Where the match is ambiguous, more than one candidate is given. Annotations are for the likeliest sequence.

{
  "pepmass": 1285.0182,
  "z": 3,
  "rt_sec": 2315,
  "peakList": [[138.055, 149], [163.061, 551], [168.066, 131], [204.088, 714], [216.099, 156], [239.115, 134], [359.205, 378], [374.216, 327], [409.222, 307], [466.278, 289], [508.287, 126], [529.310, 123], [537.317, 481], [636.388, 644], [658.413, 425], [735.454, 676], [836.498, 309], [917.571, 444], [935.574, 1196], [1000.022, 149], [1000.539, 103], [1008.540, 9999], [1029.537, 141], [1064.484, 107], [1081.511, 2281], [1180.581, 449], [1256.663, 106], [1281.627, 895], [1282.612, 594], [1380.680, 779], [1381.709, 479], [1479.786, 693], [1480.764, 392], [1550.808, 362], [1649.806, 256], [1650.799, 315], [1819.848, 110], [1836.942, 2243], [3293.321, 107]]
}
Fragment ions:
ion	m/z
int TH	239.115
y3	374.216
int VTHA	409.222
int KVTH	466.278
y18-17^2	1000.022
y18^2	1008.540
y9-17	1064.484
y9	1081.511
y10	1180.581
y11	1281.627
y27-18^2	1480.764
y14	1550.808
Sequence: (carb)-MVLTKMKETAEAYLGKKVTHAVVTVPAYFNDAQR, tentative
Measured neutral mass: 3852.033 Da

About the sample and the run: The specimen is from Homo sapiens. Ion dissociation was performed by HCD.